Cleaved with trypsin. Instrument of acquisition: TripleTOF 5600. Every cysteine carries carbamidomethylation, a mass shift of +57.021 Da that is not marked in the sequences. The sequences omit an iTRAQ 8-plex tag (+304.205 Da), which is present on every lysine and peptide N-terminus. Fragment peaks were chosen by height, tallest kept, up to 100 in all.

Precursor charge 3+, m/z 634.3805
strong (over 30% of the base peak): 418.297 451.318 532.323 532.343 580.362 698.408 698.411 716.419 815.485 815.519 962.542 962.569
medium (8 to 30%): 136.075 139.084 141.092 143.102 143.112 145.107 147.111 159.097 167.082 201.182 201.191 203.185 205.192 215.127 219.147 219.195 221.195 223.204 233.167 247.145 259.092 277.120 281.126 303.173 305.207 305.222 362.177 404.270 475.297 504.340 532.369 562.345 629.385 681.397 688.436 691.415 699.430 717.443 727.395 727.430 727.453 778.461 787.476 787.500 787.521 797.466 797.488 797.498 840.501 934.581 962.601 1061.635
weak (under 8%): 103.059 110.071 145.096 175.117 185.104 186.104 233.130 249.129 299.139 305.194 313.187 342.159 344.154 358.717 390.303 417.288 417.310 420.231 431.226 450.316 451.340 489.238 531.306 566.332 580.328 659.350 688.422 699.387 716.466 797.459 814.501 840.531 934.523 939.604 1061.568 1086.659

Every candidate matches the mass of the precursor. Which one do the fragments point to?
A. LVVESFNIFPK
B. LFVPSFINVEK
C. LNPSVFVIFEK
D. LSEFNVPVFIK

C

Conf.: 99%
Identified fragments: a1+ (390.30), b1+ (418.30), PSVF internal (431.23), y1+ (451.32), a2+ (504.34), b2+ (532.34), y2-H2O+ (562.35), y2+ (580.36), b3+ (629.39), b4-H2O+ (698.41), b4-NH3+ (699.39), b4+ (716.42), y3+ (727.43), a5+ (787.50), b5-H2O+ (797.49), b5+ (815.49), y4+ (840.50), b6+ (962.57), b7+ (1061.64), y6+ (1086.66)